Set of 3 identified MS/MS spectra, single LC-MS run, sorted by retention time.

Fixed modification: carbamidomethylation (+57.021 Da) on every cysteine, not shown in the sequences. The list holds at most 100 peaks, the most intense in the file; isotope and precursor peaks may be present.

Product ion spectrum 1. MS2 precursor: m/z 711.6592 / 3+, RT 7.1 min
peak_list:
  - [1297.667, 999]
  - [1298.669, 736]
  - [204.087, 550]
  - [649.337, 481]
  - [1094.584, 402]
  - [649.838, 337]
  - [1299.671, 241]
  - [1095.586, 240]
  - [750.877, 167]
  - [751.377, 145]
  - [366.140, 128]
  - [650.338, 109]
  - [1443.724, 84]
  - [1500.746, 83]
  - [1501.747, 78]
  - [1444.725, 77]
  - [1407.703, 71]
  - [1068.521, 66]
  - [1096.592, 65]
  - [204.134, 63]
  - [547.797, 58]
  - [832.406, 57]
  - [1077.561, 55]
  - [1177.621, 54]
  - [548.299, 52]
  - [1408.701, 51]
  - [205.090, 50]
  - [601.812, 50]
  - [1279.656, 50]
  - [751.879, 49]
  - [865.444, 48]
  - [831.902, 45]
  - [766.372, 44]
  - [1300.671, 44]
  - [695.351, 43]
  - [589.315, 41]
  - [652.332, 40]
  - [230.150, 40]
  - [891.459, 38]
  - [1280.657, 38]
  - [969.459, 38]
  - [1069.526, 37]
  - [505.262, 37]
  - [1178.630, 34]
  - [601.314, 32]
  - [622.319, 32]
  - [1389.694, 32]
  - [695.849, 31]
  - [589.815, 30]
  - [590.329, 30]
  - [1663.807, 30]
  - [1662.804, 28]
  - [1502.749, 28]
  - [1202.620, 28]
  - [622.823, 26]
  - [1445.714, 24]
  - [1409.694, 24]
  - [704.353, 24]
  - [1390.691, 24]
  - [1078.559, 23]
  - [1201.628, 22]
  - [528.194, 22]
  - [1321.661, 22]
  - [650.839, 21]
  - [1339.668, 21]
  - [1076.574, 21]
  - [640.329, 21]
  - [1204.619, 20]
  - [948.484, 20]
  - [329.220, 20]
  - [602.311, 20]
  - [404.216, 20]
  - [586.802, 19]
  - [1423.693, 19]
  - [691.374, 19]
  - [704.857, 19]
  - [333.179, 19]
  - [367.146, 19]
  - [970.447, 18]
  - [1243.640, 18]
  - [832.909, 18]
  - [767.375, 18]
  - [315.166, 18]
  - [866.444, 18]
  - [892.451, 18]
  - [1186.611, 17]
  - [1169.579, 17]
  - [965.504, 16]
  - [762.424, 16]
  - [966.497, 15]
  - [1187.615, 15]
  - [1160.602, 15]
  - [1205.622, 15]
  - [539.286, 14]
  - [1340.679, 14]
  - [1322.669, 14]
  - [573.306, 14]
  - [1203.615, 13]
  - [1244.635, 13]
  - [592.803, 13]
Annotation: y2 +GK at 204.134, y3 +E at 333.179, y4 +A at 404.216, y5 +T at 505.262, y6 +F at 652.332, y7 +N at 766.372, y8 +V at 865.444, b2 +TK at 230.150, b3 +V at 329.220, b5 +NF at 590.329, b6 +T at 691.374, b7 +A at 762.424, b8 +E at 891.459, b9 +G at 948.484, y3-H2O at 315.166, b5-NH3 at 573.306, HexNAc oxonium at 204.087, HexHexNAc oxonium at 366.140, Hex2HexNAc oxonium at 528.194, Y0(2+) at 547.797, Y1(2+) at 649.337, Y2(2+) at 750.877, Y3(2+) at 831.902, Y0 at 1094.584, Y1 at 1297.667, Y1+Fuc at 1443.724, Y2 at 1500.746, Y3 at 1662.804, HexNAc oxonium+i at 205.090, HexHexNAc oxonium+i at 367.146, Y0(2+)+i at 548.299, Y1(2+)+i at 649.838, Y1(2+)+2i at 650.338, Y1(2+)+3i at 650.839, Y2(2+)+i at 751.377, Y2(2+)+2i at 751.879, y7+i at 767.375, Y3(2+)+i at 832.406, Y3(2+)+2i at 832.909, y8+i at 866.444, Y0+i at 1095.586, Y0+2i at 1096.592, Y1+i at 1298.669, Y1+2i at 1299.671, Y1+3i at 1300.671, Y1+Fuc+i at 1444.725, Y2+i at 1501.747, Y2+2i at 1502.749, Y3+i at 1663.807
Candidates, best first:
  TKVN[+1038.3751]FTAEGK, probability 90%
Modifications: an N-glycan of composition HexNAc2Hex3Fuc1 on N4; Chemical formula: C88H145N15O45; Error: +1.8 ppm

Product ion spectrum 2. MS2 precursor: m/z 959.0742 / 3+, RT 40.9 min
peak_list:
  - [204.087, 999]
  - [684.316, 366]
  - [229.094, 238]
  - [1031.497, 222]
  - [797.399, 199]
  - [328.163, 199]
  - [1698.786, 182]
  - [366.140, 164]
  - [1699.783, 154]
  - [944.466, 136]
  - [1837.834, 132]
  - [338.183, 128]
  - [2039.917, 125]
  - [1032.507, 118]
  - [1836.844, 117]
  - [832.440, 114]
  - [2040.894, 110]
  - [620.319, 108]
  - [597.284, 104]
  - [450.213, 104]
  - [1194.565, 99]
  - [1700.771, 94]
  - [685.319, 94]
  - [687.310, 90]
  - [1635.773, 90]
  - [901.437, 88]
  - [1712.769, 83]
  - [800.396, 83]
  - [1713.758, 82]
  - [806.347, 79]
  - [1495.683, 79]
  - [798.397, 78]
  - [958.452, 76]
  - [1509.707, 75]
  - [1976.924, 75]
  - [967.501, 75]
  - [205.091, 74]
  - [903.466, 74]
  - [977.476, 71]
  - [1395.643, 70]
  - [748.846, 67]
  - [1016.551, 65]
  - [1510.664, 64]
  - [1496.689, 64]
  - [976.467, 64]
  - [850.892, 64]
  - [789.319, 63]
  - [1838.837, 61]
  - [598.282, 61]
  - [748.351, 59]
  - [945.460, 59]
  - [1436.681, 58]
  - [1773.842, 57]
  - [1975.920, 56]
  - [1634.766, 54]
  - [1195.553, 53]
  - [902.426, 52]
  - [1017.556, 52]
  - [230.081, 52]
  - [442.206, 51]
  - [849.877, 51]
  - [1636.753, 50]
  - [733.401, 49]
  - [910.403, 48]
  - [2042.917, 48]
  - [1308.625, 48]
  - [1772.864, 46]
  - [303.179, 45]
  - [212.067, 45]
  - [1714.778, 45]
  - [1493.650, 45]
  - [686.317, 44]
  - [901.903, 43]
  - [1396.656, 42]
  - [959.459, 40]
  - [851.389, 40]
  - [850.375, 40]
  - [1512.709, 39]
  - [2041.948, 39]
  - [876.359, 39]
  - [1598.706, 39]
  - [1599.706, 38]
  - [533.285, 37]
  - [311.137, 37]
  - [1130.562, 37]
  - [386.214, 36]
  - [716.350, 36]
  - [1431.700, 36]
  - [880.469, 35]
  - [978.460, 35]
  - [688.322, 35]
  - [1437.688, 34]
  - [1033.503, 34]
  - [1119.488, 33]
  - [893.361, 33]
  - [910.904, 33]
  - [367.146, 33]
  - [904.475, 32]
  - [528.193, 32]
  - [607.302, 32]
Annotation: y2 +QR at 303.179, y3 +M[+15.9949] at 450.213, y4 +F at 597.284, y5 +S at 684.316, y6 +L at 797.399, y7 +F at 944.466, y8 +S at 1031.497, y9 +Y at 1194.565, y11 +SN at 1395.643, b2 +NN at 229.094, b3 +V at 328.163, b4 +N at 442.206, b7 +SNY at 806.347, y3-CH4SO at 386.214, y4-CH4SO at 533.285, y5-CH4SO at 620.319, y6-CH4SO at 733.401, y7-CH4SO at 880.469, y8-CH4SO at 967.501, y9-CH4SO at 1130.562, b2-NH3 at 212.067, b3-NH3 at 311.137, b7-NH3 at 789.319, b8-NH3 at 876.359, HexNAc oxonium at 204.087, HexHexNAc oxonium at 366.140, Hex2HexNAc oxonium at 528.193, Y0 at 1836.844, Y1 at 2039.917, HexNAc oxonium+i at 205.091, HexHexNAc oxonium+i at 367.146, y4+i at 598.282, y5+i at 685.319, y5+2i at 686.317, y6+i at 798.397, y8+i at 1032.507, y8+2i at 1033.503, y11+i at 1396.656, Y0+i at 1837.834, Y0+2i at 1838.837
Candidates, best first:
  NNVNSNYSFLSFM[+15.9949]QR carrying about 1038 Da of N-glycan of unsettled composition, probability 90%

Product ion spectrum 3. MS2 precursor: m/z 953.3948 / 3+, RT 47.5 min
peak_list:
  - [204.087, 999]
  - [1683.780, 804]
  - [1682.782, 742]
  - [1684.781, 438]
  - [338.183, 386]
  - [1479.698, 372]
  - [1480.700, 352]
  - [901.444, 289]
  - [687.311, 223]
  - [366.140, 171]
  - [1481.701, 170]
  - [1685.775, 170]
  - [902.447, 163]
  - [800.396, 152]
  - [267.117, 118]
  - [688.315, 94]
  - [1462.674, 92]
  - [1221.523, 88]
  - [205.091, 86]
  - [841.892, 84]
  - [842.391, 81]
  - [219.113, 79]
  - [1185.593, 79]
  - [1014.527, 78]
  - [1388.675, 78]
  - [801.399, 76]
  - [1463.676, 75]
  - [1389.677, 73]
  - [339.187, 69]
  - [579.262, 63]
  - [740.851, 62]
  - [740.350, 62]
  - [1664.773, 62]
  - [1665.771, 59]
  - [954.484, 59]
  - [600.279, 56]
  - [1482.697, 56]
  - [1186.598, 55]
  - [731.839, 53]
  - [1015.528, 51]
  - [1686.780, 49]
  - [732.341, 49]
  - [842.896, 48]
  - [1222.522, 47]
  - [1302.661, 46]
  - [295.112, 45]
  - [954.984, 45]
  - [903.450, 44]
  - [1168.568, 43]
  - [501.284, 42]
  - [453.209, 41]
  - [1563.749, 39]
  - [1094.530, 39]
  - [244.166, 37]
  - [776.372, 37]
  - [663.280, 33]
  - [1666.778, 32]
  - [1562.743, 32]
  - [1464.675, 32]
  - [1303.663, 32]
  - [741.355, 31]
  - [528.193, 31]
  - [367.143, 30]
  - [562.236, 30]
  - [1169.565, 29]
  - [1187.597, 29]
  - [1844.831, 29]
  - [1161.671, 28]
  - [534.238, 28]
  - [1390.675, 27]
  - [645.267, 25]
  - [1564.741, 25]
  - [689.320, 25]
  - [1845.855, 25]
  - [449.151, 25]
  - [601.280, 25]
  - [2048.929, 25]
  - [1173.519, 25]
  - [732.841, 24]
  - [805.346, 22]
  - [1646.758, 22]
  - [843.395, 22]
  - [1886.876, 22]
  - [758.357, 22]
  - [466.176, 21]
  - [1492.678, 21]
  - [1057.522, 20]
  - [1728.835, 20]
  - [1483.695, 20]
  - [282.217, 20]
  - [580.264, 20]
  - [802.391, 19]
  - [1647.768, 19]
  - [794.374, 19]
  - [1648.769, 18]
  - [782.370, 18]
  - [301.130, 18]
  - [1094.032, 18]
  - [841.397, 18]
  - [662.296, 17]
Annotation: y2 +YR at 338.183, y3 +D at 453.209, y4 +F at 600.279, y5 +S at 687.311, y6 +L at 800.396, y7 +T at 901.444, y8 +L at 1014.527, y10 +GN at 1185.593, b2 +YM at 295.112, b4 +GN at 466.176, b5 +L at 579.262, y10-NH3 at 1168.568, b4-NH3 at 449.151, b5-NH3 at 562.236, b6-H2O at 662.296, b6-NH3 at 663.280, b7-NH3 at 776.372, a2 at 267.117, HexNAc oxonium at 204.087, HexHexNAc oxonium at 366.140, Hex2HexNAc oxonium at 528.193, Y0(2+) at 740.350, Y1(2+) at 841.892, Y0 at 1479.698, Y1 at 1682.782, HexNAc oxonium+i at 205.091, y2+i at 339.187, HexHexNAc oxonium+i at 367.143, b5+i at 580.264, y4+i at 601.280, y5+i at 688.315, y5+2i at 689.320, Y0(2+)+i at 740.851, Y0(2+)+2i at 741.355, y6+i at 801.399, Y1(2+)+i at 842.391, Y1(2+)+2i at 842.896, Y1(2+)+3i at 843.395, y7+i at 902.447, y7+2i at 903.450, y8+i at 1015.528, y10-NH3+i at 1169.565, y10+i at 1186.598, y10+2i at 1187.597, Y0+i at 1480.700, Y0+2i at 1481.701, Y0+3i at 1482.697, Y1+i at 1683.780, Y1+2i at 1684.781, Y1+3i at 1685.775
Candidates, best first:
  YMGN[+1378.4757]LTLSFDYR, probability 90%
Modifications: an N-glycan of composition HexNAc2Hex6 on N4; Chemical formula: C119H184N18O60S; Error: +0.2 ppm

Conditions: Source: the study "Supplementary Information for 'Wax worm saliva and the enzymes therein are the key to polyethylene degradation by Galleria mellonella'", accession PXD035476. Organism(s): Galleria mellonella. The study asks whether wax worm (Galleria mellonella larva) saliva and its enzymes oxidize and depolymerize polyethylene. Saliva proteins were profiled by shotgun proteomics, and fractions from size exclusion and ion exchange chromatography were analysed to narrow down candidate oxidases. Saliva diluted in Tris-Cl/NaCl/DTT/glycerol buffer; tryptic peptides separated on Easy-nLC 1000 with PepMap C18 (15 cm), 60 min gradient; Q Exactive HF, data-dependent top-15 HCD, positive mode; Sequest/Proteome Discoverer search. Recorded for this sample: material: saliva; time: larva; medium: beeswax. Peptides were generated by digestion with trypsin. Run on Q Exactive HF.